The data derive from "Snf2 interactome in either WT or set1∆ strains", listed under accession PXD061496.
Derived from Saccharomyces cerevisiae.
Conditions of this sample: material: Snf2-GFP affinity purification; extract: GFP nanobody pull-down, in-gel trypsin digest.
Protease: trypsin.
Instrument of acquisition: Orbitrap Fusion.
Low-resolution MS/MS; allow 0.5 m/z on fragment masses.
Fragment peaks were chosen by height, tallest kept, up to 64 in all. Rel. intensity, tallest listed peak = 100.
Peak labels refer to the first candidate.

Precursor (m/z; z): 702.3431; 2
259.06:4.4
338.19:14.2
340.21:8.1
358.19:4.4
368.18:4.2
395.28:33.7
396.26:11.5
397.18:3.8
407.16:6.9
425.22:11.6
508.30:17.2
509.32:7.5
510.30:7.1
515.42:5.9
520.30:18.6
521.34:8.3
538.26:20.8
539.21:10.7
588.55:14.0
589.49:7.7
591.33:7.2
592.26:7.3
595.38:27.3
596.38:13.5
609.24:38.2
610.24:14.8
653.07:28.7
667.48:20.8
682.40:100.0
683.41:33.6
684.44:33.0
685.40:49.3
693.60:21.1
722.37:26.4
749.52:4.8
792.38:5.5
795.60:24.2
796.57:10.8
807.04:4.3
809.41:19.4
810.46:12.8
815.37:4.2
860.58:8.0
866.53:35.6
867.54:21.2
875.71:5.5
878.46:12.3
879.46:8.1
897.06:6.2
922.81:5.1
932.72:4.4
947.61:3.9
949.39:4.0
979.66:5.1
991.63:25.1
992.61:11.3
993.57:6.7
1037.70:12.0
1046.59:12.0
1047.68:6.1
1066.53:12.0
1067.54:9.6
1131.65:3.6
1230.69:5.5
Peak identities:
  338.19 y2
  395.28 y3
  396.26 y3 M+1
  407.16 b4-H2O
  425.22 b4
  508.30 y4
  509.32 y4 M+1
  520.30 b5-H2O
  521.34 b5-H2O M+1
  538.26 b5
  591.33 b6-H2O
  592.26 b6-NH3
  595.38 y5
  596.38 y5 M+1
  609.24 b6
  610.24 b6 M+1
  682.40 y6
  683.41 y6 M+1
  693.60 p-H2O²⁺
  722.37 b7
  792.38 b8-NH3
  795.60 y7
  796.57 y7 M+1
  809.41 b8
  810.46 b8 M+1
  866.53 y8
  867.54 y8 M+1
  878.46 b9-H2O
  879.46 b9-H2O M+1
  979.66 y9
  1066.53 b11
  1067.54 b11 M+1
Possible peptides:
- EGSEIAISSLGYR plus a sodium ion in place of a proton (+21.982 Da), site not determined (confidence 90%)
From protein: SWI/SNF complex subunit SWI3 (SWI3, P32591)
Position in protein: 655-667
Species: Saccharomyces cerevisiae